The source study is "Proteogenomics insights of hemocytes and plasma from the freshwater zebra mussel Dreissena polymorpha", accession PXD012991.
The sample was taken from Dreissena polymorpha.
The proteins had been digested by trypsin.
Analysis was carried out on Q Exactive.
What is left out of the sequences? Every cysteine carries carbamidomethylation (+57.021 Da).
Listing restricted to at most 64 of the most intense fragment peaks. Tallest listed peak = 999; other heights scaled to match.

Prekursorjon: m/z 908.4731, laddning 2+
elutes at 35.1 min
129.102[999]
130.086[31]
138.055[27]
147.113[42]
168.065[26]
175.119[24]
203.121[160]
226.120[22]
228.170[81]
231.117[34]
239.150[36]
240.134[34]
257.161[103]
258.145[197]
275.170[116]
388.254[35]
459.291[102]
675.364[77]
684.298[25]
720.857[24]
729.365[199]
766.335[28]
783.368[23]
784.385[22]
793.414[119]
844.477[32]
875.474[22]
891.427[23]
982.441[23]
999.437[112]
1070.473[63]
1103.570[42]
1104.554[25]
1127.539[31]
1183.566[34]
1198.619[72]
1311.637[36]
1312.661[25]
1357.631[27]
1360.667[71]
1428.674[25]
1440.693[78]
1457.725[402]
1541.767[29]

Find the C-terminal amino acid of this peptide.
K (lysine).

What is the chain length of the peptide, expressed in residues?
Peptide length = 17 residues.

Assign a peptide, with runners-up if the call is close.
1. MVKPGAENNTVTDAIQK [fairly confident, 90%]

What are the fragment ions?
{"y1": 147.113, "y2": 275.170, "y3": 388.254, "y4": 459.291, "y6": 675.364, "y8": 875.474, "y10": 1103.570, "y13": 1360.667, "y14": 1457.725, "y14²⁺": 729.365, "y15²⁺": 793.414, "b2": 231.117, "b13": 1357.631, "b14": 1428.674, "b15": 1541.767, "y1-H2O": 129.102, "y1-NH3": 130.086, "y2-H2O": 257.161, "y2-NH3": 258.145, "y14-NH3": 1440.693, "y14-NH3²⁺": 720.857, "a2": 203.121, "internal-PGA": 226.120, "internal-VK": 228.170}

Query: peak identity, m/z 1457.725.
mz=1457.725; ion=y14; description=the last 14 residues (PGAENNTVTDAIQK), charge 1+

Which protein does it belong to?
Peptidase M24 domain-containing protein (DPMN_031729, A0A9D4M2N9), residues 155 to 171.

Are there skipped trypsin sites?
Zero.

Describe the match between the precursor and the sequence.
The calculated m/z is 908.4671, so the error is +6.6 ppm.